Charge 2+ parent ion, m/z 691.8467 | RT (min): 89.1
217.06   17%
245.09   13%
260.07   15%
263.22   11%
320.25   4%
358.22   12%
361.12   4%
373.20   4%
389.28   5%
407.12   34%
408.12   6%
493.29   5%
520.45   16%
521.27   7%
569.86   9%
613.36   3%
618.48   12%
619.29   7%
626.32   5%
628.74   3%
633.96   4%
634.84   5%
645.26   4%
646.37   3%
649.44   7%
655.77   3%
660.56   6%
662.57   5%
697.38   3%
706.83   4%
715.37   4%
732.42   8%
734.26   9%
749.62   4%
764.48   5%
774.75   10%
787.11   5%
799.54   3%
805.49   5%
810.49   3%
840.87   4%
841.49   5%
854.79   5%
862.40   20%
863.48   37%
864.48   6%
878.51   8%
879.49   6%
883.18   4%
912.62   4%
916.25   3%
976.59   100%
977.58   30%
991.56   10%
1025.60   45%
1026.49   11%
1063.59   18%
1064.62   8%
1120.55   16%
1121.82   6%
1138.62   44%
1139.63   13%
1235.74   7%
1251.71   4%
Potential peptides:
#1 MLLYKDVISGDE	99%
Mods: none | Bond coverage: 11 of 11 | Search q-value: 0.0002 | Protein: Translationally-controlled tumor protein homolog (p23fy, Q10344) | Measured neutral mass: 1381.679 Da
Annotated peaks: 217.06 is a2+ | 245.09 is b2+ | 263.22 is y2+ | 320.25 is y3+ | 358.22 is b3+ | 407.12 is y4+ | 408.12 is y4+ M+1 | 493.29 is a4+ | 521.27 is b4+ | 569.86 is y10++ | 618.48 is b11++ | 626.32 is y11++ | 649.44 is b5+ | 734.26 is y7+ | 764.48 is b6+ | 862.40 is y8+ | 863.48 is b7+ | 864.48 is b7+ M+1 | 976.59 is b8+ | 977.58 is b8+ M+1 | 1025.60 is y9+ | 1026.49 is y9+ M+1 | 1063.59 is b9+ | 1064.62 is b9+ M+1 | 1120.55 is b10+ or y10-H2O+ | 1138.62 is y10+ | 1139.63 is y10+ M+1 | 1235.74 is b11+ | 1251.71 is y11+

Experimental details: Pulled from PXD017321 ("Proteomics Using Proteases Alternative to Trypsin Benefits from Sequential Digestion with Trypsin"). Taxon: Schizosaccharomyces pombe OY26. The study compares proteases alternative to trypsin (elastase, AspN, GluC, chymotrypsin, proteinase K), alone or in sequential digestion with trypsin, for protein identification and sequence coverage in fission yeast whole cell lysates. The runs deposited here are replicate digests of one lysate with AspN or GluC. Sample conditions: strain: oy26; material: whole cell lysate; extract: in-gel digest with GluC. The proteins underwent Glu-C digestion. Tandem mass spectra were obtained on LTQ Orbitrap Elite by means of CID fragmentation. The fragment scans are low resolution (about ±0.5 m/z).